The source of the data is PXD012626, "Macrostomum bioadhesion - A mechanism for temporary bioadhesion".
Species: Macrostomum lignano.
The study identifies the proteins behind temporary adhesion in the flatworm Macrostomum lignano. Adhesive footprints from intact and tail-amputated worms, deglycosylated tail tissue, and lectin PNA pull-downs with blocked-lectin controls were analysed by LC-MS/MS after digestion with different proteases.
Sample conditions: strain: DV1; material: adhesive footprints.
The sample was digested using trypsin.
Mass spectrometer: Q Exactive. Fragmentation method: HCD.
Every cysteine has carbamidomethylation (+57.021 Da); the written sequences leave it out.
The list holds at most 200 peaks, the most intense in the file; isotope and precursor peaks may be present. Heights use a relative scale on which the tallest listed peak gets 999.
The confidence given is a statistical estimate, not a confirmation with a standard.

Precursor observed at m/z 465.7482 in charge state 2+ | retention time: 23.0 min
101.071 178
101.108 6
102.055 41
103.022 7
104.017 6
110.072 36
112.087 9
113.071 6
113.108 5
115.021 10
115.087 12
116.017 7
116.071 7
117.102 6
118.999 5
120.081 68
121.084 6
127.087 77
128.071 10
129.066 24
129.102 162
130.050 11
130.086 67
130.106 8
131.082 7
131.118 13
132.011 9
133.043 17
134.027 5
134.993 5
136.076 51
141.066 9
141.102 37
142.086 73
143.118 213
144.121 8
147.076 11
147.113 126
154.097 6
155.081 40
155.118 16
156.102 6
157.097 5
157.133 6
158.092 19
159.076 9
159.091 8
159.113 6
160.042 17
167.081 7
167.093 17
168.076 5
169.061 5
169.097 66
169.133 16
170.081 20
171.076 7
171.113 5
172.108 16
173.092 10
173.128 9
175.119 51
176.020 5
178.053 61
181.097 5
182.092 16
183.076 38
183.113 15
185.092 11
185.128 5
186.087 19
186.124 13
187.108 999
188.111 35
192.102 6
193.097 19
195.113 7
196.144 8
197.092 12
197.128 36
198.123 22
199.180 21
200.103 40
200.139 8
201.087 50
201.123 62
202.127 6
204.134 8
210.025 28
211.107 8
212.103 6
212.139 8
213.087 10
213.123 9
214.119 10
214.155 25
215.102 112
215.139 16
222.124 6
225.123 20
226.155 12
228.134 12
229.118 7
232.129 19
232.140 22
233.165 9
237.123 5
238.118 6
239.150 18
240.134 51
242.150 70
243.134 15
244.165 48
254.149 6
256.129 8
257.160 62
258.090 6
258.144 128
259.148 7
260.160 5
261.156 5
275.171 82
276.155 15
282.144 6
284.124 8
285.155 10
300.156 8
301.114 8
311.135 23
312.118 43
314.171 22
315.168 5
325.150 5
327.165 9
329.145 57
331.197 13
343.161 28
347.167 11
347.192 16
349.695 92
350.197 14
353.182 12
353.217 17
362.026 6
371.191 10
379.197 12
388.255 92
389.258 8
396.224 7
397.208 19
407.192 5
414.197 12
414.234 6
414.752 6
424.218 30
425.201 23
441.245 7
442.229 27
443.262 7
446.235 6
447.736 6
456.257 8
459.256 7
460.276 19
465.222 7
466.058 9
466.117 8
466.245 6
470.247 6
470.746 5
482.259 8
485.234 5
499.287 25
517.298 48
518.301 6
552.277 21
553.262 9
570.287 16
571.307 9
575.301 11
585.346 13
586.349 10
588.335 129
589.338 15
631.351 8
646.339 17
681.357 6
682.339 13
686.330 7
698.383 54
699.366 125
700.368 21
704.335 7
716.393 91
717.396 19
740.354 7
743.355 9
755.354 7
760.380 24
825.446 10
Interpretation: DVQAELQK, probability 0.99
Precursor mass error: +0.0 ppm; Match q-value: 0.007; Precursor neutral mass: 929.482 Da; Residues whose order the peaks leave open: D1-V2
Peak assignments: imm(Q) at 101.07; imm(K) at 101.11; imm(E) at 102.06; y1-H2O at 129.10; y1-NH3 at 130.09; y1-H2O isotope at 130.11; y1 at 147.11; internal-QA-CO at 172.11; internal-AE-CO at 173.09; internal-AE-H2O at 183.08; a2 at 187.11; a2 isotope at 188.11; b2-H2O at 197.09; internal-QA at 200.10; internal-VQ-CO at 200.14; internal-AE at 201.09; internal-LQ-CO at 214.16; b2 at 215.10; internal-EL-CO at 215.14; internal-EL-H2O at 225.12; internal-VQ at 228.13; internal-LQ at 242.15; internal-EL at 243.13; y2-H2O at 257.16; y2-NH3 at 258.14; y2-NH3 isotope at 259.15; y2 at 275.17; internal-QAE-H2O at 311.14; internal-AEL at 314.17; a3 at 315.17; b3-H2O at 325.15; internal-QAE at 329.15; b3 at 343.16; y6-H2O^2 at 349.70; y6-H2O^2 isotope at 350.20; internal-ELQ-H2O at 353.18; internal-ELQ at 371.19; y3 at 388.26; y3 isotope at 389.26; b4 at 414.20; internal-QAEL at 442.23; y4-H2O at 499.29; y4 at 517.30; y4 isotope at 518.30; y5-NH3 at 571.31; y5 at 588.34; y5 isotope at 589.34; y6-H2O at 698.38; y6-NH3 at 699.37; y6-NH3 isotope at 700.37; y6 at 716.39; y6 isotope at 717.40